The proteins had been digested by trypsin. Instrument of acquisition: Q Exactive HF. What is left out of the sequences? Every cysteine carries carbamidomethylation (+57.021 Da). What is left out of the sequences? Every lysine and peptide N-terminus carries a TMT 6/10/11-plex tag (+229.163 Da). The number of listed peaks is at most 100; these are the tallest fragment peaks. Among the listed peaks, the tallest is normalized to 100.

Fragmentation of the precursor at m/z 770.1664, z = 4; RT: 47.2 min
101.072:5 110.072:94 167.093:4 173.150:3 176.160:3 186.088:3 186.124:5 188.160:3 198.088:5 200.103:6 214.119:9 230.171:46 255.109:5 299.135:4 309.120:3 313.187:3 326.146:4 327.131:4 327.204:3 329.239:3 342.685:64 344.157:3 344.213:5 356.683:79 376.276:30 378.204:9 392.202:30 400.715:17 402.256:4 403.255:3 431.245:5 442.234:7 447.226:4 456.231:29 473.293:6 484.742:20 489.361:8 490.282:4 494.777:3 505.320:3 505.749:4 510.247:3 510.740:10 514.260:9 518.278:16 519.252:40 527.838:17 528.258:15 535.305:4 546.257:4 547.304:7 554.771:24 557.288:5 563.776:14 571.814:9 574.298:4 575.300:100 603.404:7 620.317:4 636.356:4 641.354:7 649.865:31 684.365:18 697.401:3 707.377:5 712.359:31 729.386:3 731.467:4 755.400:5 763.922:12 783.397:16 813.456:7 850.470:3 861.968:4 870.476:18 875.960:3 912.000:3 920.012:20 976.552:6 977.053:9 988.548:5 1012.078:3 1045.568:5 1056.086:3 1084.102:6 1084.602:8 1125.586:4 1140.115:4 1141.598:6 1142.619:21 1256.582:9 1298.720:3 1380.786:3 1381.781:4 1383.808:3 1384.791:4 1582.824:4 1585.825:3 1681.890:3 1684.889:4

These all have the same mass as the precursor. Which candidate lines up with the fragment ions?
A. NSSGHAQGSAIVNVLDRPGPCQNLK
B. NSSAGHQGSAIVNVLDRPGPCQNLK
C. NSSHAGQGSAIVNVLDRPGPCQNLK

A
The number of matched b and y ions is 32 for A, 29 for B and 29 for C.

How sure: confident, 99%
Assignments: b4 = 575.300 | immonium H = 110.072 | b5(2+) = 356.683 | tag ion = 230.171 | b9-H2O(2+) = 519.252 | y9(2+) = 649.865 | b5 = 712.359 | b6(2+) = 392.202 | y1 = 376.276 | b7(2+) = 456.231 | b10-H2O(2+) = 554.771 | y8 = 1142.619 | y14(2+) = 920.012 | b8(2+) = 484.742 | y13(2+) = 870.476 | a5 = 684.365 | b6 = 783.397 | b3 = 518.278 | b9(2+) = 528.258 | b10(2+) = 563.776 | y11(2+) = 763.922 | VN internal = 214.119 | y15(2+) isotope = 977.053 | y8(2+) = 571.814 | y18(2+) isotope = 1084.602 | y2 = 489.361 | NVLD internal = 442.234 | y3 = 603.404 | y9-NH3(2+) = 641.354 | y12(2+) = 813.456 | a4 = 547.304 | y15(2+) = 976.552 | AQ internal = 200.103 | y18(2+) = 1084.102 | b4-H2O = 557.288 | b1 = 344.213 | b2 = 431.245 | y10(2+) = 707.377 | y6 = 988.548 | VN-CO internal = 186.124 | y7 = 1045.568 | y11-NH3(2+) = 755.400 | immonium Q = 101.072 | a3 = 490.282 | y4 = 731.467 | y8-NH3 = 1125.586 | y13-NH3(2+) = 861.968 | b11(2+) = 620.317 | b7-H2O(2+) = 447.226 | a2 = 403.255 | y16(2+) = 1012.078 | AQGS internal = 344.157 | QG internal = 186.088 | IVN internal = 327.204 | y9 = 1298.720 | VNV internal = 313.187 | y6(2+) = 494.777